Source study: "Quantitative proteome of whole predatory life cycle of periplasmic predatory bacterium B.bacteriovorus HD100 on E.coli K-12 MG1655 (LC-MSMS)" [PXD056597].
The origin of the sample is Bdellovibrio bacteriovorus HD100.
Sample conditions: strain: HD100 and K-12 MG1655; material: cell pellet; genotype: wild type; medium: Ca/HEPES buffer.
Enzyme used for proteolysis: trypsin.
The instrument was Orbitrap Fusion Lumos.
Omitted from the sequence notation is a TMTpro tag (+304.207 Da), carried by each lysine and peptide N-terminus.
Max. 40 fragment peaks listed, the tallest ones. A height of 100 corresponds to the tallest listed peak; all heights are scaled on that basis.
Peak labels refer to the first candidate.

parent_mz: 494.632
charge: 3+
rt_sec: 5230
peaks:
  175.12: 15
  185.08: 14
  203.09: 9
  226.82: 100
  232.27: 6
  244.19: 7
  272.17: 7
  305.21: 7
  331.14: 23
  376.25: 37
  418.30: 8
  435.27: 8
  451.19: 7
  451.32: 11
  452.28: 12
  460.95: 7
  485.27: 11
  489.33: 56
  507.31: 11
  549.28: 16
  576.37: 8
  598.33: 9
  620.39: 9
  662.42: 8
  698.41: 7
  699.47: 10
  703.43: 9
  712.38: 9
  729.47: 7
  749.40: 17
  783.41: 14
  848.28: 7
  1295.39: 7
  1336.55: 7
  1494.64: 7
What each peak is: b2 489.33; b1 376.25; y1 175.12; y6 783.41; b4 699.47; y4 598.33; y5 712.38; y3 435.27; cleaved tag 305.21
Plausible peptides:
  AIPLANYFIR (prob. 99%)
Backbone bonds with an ion: 7 of 9
From protein: Uncharacterized protein (Bd3832, Q6MGT9)
Position in protein: 243-252